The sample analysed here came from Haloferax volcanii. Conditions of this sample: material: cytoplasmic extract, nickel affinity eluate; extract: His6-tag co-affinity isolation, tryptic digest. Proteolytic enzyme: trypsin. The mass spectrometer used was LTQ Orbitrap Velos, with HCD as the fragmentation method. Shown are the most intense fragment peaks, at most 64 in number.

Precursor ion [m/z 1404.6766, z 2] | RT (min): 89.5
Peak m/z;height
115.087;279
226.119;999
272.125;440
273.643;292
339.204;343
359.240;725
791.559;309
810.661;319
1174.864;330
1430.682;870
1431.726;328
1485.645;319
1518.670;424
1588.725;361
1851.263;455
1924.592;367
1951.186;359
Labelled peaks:
y3 359.240
y16 1430.682
y18 1588.725
b3 272.125
internal PAG 226.119
internal PQI 339.204
Peptide call: VGDVPQIGSGFYASPAGGASTTGAGEDIAR
P(correct): 60%
Observed mass: 2807.339 Da